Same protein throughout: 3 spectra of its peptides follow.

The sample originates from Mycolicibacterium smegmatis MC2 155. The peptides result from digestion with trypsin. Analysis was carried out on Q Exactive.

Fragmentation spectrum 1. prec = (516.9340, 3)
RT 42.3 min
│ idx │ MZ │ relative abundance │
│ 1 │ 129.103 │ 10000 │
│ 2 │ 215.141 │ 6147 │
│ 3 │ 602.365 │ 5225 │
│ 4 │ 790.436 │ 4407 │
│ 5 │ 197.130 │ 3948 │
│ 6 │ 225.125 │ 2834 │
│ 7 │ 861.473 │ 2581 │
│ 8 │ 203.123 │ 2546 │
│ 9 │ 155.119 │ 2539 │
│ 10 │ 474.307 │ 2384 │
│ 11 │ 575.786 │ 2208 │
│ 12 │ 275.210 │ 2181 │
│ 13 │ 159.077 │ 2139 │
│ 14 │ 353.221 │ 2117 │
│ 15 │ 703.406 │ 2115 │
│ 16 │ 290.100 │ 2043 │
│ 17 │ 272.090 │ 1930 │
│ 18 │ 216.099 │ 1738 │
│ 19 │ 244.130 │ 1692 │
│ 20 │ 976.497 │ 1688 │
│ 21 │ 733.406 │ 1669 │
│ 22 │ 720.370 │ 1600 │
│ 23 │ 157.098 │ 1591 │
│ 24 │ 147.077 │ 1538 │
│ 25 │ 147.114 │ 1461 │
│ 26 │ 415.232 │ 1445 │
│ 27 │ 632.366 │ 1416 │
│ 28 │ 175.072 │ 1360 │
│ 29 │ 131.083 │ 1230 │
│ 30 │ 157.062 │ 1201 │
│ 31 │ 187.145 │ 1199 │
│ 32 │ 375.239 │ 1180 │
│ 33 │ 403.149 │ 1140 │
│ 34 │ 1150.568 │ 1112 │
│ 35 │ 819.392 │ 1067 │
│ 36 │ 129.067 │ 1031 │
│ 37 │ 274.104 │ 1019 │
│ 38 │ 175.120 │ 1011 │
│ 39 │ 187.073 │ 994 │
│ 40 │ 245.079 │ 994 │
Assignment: ELGVSSDASADEIKK
Match confidence: 0.99
Competing matches: n/a
Peaks accounted for: [(129.103, "y1-18"), (147.114, "y1"), (215.141, "a2"), (225.125, "b2-18"), (244.130, "int. GVS"), (272.090, "int. SSD-18"), (274.104, "int. SDA"), (275.210, "y2"), (290.100, "int. SSD"), (403.149, "int. SADE"), (575.786, "y11^2+"), (632.366, "y5"), (703.406, "y6"), (790.436, "y7"), (861.473, "y8"), (976.497, "y9"), (1150.568, "y11")]

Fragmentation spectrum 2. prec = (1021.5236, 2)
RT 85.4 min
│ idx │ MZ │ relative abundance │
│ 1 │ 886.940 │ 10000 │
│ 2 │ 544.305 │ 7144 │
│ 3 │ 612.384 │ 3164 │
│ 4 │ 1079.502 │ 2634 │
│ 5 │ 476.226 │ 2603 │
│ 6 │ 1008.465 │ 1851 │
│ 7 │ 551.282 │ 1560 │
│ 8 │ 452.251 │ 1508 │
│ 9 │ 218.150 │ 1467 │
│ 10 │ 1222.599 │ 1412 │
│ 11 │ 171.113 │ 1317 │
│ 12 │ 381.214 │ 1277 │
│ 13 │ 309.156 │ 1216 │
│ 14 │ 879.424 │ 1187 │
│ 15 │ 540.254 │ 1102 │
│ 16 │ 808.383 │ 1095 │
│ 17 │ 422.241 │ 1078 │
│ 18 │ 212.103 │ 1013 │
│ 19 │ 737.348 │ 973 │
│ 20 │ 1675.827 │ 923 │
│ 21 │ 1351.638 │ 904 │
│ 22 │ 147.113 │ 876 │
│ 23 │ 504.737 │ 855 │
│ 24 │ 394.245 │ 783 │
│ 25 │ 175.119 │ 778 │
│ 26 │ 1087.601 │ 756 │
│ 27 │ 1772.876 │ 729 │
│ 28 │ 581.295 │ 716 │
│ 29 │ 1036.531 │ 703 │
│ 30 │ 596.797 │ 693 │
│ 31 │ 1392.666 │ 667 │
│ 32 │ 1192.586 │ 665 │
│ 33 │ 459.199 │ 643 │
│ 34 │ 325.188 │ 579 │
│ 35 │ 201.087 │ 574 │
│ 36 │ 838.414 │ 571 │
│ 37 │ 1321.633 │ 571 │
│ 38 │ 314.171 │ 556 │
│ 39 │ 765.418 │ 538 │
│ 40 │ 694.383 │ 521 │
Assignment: VAVPPNLEGEAAEALEAYAK
Match confidence: 0.99
Competing matches: n/a
Peaks accounted for: [(147.113, "y1"), (171.113, "b2"), (201.087, "int. EA"), (212.103, "int. PN"), (218.150, "y2"), (309.156, "int. PPN"), (314.171, "int. EAL"), (325.188, "int. PNL"), (381.214, "y3"), (422.241, "int. PPNL"), (452.251, "y4"), (551.282, "int. PPNLE"), (581.295, "y5"), (694.383, "y6"), (765.418, "y7"), (838.414, "y16^2+"), (886.940, "y17^2+"), (1036.531, "y10"), (1222.599, "y12"), (1351.638, "y13"), (1675.827, "y16"), (1772.876, "y17")]

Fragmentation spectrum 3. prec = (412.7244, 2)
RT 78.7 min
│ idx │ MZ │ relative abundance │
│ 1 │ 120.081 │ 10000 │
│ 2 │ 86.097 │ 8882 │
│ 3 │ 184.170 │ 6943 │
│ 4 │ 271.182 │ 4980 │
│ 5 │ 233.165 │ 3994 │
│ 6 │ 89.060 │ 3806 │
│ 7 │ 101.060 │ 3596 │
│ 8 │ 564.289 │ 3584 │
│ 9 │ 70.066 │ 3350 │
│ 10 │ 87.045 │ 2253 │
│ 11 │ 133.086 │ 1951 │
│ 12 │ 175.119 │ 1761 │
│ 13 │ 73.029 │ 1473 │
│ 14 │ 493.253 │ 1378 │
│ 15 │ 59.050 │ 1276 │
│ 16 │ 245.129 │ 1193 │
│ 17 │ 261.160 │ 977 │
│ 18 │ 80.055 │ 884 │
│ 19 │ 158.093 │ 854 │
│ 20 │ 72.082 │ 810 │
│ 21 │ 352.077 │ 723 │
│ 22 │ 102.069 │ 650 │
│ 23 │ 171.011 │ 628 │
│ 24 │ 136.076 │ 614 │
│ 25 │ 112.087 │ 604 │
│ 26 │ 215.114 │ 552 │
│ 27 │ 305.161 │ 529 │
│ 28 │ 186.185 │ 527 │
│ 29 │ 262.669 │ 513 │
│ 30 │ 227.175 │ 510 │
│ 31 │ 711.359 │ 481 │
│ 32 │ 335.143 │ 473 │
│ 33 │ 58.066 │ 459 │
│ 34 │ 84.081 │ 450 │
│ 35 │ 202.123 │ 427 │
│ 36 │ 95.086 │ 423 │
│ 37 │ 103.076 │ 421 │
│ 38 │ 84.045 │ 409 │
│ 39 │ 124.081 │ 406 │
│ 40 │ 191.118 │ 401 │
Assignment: LFAGGFGR
Match confidence: 0.99
Competing matches: n/a
Peaks accounted for: [(86.097, "immonium L/I"), (112.087, "immonium R-17"), (120.081, "immonium F"), (158.093, "y1-17"), (175.119, "y1"), (215.114, "y2-17"), (233.165, "a2"), (261.160, "b2"), (493.253, "y5"), (564.289, "y6"), (711.359, "y7")]

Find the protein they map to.
Chaperone protein DnaJ (dnaJ, A0QQD0).

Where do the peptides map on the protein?
ELGVSSDASADEIKK (14-28), LFAGGFGR (76-83), VAVPPNLEGEAAEALEAYAK (354-373).

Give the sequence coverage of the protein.
11% coverage, from 43 of 390 residues.